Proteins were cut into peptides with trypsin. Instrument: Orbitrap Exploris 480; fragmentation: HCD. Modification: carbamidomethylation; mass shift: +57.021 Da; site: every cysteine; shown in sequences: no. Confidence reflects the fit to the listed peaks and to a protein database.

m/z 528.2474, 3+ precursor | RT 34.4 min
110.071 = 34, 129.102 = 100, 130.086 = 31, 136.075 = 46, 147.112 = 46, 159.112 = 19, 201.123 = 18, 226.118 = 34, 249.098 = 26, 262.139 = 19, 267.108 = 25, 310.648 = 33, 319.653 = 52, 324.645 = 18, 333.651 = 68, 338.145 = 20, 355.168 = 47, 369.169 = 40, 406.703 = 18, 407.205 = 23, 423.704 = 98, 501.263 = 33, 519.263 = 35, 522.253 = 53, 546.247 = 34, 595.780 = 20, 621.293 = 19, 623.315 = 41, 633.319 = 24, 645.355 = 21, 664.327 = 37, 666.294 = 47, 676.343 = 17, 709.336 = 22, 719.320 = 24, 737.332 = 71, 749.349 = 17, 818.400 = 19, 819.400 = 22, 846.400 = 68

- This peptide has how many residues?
  It has 13 residues.

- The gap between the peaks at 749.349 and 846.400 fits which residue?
  A residue mass of 97.053, that of proline (P), matches the observed gap of 97.051.

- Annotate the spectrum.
  147.112,y1 +K
262.139,y2 +D
621.293,y5 +EVM
749.349,y6 +Q
846.400,y7 +P
423.704,y7²⁺
666.294,b5
333.651,b5²⁺
737.332,b6 +A
369.169,b6²⁺
546.247,b9²⁺ +PQE
595.780,b10²⁺ +V
129.102,y1-H2O
130.086,y1-NH3
324.645,b5-H2O²⁺
719.320,b6-H2O
709.336,a6
226.118,internal PQ
249.098,internal EH-H2O
267.108,internal EH
338.145,internal EHA
110.071,imm. H

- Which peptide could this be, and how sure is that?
  - ENREHAPQEVMDK	confident
Likely also present: KGDTVYVNAGEDKGK (3+, m/z 527.60): b5 501.263, y6 633.319, b6 664.327, y8 818.400